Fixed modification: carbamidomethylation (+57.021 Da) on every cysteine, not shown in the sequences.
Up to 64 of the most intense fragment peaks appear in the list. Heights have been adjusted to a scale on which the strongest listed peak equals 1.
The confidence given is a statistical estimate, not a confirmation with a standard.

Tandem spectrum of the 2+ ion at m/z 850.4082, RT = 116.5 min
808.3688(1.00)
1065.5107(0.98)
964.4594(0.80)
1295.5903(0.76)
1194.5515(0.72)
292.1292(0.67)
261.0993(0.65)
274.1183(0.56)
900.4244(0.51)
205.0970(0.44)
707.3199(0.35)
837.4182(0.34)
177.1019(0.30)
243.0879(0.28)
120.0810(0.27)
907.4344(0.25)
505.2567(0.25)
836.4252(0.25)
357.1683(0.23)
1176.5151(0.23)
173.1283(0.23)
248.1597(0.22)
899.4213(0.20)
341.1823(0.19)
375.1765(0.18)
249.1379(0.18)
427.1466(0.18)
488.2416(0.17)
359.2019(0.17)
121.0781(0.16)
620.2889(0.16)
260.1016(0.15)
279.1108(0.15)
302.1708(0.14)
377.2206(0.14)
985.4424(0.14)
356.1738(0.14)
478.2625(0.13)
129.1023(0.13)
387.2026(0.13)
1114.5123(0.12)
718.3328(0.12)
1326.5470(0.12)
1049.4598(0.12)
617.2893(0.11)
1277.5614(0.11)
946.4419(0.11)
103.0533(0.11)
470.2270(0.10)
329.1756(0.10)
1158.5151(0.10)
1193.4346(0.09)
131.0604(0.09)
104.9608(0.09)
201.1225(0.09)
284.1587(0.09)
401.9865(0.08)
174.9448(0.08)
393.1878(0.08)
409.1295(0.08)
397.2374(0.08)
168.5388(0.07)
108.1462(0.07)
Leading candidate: GFSLTETGVTSDEQTK
Match probability: 99%
Mods: none; Molecular formula: C71H114N18O30; Calculated mass: 1698.7948 Da; Error: +4.1 ppm; Intensity explained: 58%; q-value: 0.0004; Protein match: EF-hand domain-containing protein (LOC112279966, A0A2K1KT83); Organism: Physcomitrium patens
Peak labels:
immonium F	120.0810
y1-H2O	129.1023
internal SL-CO	173.1283
a2	177.1019
internal SL	201.1225
b2	205.0970
y2	248.1597
b3-H2O	274.1183
internal SLT-H2O	284.1587
b3	292.1292
internal SLT	302.1708
b4-H2O	387.2026
y4	505.2567
b6-H2O	617.2893
y5	620.2889
y6	707.3199
b7-H2O	718.3328
y7	808.3688
y8	907.4344
y9-H2O	946.4419
y9	964.4594
y10	1065.5107
y11	1194.5515
y12	1295.5903

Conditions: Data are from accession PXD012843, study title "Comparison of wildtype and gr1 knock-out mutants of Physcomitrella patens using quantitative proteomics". In terms of species, the sample is from Physcomitrium patens. Recorded for this sample: material: protonema; treatment: low light; mixed genotypes: wild type background (plastid roGFP2 sensor line) and gr1 knockout. The digest was prepared with trypsin. Which instrument and fragmentation? Q Exactive and HCD.